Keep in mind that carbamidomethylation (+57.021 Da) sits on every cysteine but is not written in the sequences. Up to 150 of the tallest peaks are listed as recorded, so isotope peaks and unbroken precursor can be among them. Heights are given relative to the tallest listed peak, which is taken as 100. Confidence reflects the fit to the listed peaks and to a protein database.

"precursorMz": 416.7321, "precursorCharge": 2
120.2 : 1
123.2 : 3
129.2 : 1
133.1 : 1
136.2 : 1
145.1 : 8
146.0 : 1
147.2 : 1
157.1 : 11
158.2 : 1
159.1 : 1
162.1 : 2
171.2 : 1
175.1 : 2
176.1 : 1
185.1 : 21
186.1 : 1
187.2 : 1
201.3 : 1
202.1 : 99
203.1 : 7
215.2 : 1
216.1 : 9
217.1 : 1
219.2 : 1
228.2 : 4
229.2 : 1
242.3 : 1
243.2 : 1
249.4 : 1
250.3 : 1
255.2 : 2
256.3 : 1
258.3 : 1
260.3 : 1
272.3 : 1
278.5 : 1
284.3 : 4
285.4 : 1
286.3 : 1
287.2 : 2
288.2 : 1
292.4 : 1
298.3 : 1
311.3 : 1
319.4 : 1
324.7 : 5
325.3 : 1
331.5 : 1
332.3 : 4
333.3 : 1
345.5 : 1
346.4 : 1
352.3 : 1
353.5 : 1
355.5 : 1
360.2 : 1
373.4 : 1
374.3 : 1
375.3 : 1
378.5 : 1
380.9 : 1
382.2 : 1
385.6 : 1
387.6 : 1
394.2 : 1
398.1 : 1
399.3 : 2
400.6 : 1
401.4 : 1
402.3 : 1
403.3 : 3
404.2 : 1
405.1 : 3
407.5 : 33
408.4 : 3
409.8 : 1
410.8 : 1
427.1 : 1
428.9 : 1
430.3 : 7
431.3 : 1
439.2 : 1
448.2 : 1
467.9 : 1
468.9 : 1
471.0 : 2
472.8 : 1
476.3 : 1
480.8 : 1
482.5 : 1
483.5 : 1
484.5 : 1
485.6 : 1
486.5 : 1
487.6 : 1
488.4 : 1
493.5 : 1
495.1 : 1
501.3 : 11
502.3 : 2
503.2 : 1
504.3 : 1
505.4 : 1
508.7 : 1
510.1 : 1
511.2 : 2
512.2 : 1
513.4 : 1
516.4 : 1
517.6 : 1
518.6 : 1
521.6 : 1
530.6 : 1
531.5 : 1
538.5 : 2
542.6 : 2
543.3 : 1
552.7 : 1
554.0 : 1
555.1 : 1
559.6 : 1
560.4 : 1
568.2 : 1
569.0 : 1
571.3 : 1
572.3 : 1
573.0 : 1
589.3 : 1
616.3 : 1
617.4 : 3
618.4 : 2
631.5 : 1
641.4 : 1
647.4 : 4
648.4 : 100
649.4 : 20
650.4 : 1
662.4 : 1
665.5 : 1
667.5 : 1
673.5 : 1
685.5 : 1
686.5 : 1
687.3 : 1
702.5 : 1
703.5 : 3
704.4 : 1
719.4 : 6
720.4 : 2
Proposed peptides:
  LAFAPGEK (95%)
Elemental formula: C39H61N9O11; Error: +0.7 ppm; Explained intensity: 49%; Backbone bonds with an ion: 4 of 7; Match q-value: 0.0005; Order taken from the database: P5-K8
Ion assignments: 157.1 a2; 185.1 b2; 324.7 y6++; 332.3 b3; 403.3 b4; 404.2 b4 M+1; 407.5 precursor-H2O++; 430.3 y4; 431.3 y4 M+1; 501.3 y5; 502.3 y5 M+1; 648.4 y6; 649.4 y6 M+1; 719.4 y7; 720.4 y7 M+1

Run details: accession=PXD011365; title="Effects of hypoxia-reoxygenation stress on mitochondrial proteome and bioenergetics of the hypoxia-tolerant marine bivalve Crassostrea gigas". The sample originates from Magallana gigas. Experimental condition: material: gill mitochondria; extract: phosphoprotein-enriched mitochondrial proteins. Proteins were subjected to digestion with trypsin. Low-resolution MS/MS; allow 0.5 m/z on fragment masses.